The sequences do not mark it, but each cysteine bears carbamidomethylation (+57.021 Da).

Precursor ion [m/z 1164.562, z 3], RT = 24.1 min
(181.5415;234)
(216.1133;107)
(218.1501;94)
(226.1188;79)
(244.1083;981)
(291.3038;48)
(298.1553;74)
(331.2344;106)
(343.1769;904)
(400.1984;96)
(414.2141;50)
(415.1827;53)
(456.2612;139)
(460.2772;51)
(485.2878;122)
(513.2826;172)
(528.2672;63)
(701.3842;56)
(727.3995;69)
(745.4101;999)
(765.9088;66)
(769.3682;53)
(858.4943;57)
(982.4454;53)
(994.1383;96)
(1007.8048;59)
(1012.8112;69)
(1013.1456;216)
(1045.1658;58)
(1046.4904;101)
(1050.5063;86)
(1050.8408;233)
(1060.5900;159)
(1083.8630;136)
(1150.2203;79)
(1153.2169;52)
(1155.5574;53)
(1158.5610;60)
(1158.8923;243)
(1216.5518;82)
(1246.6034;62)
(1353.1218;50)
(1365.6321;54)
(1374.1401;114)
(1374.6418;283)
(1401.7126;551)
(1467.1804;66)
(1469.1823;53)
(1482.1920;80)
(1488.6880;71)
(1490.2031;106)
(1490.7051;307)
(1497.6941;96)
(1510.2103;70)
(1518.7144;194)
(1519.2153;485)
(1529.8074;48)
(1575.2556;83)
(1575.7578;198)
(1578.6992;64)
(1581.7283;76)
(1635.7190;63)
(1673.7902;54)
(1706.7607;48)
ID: unassigned
Neutral mass: 3490.664 Da

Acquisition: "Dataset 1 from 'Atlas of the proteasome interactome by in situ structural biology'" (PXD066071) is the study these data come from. The sample was taken from Homo sapiens. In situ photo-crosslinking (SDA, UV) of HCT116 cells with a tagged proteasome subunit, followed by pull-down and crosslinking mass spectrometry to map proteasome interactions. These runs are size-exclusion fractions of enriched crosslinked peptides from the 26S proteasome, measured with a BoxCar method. The digesting enzyme was trypsin. Acquired on Orbitrap Eclipse.